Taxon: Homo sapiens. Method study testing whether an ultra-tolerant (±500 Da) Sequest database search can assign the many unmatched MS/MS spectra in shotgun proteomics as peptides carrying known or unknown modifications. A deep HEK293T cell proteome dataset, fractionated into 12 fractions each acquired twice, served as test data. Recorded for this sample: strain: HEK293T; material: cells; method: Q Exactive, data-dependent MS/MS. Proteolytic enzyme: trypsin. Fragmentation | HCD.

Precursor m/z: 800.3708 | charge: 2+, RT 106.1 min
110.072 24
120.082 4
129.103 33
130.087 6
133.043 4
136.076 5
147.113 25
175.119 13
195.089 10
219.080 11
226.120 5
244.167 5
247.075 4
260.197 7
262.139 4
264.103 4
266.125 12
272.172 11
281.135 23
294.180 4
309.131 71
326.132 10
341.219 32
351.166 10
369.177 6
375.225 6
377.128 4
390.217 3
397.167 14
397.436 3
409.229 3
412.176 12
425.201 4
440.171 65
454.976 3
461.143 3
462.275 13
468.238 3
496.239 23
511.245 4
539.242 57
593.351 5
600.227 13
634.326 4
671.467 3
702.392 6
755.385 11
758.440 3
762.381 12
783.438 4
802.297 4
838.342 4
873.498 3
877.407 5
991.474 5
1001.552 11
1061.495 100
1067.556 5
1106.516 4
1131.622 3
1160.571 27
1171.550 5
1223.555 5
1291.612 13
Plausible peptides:
* (+43.01)-AGHMVPSDQGDMALK [0.99]
Molecular formula: C65H106N20O23S2 | Calculated mass: 1598.7181 Da | Mass error: +5.6 ppm | Matched intensity: 68% | Cleavages seen: 9 of 14 | Protein: Retinoid-inducible serine carboxypeptidase (SCPEP1, Q9HB40) | Organism: Homo sapiens | Observed mass: 1598.727 Da | Order taken from the database: A1-H3, P6-S7, G10-D11, M12-A13
Marked peaks: imm. H (110.07), y1-H2O (129.10), y1-NH3 (130.09), y1 (147.11), internal GH (195.09), internal DM-CO (219.08), internal DM (247.08), y2 (260.20), a3 (281.14), b3 (309.13), internal GHM (326.13), a4 (412.18), internal GHMV (425.20), b4 (440.17), y4 (462.28), a5 (511.25), b5 (539.24), internal PSDQGD (600.23), y6 (634.33), y7 (762.38), b8 (838.34), y8 (877.41), y10 (1061.50), y11 (1160.57), y12 (1291.61)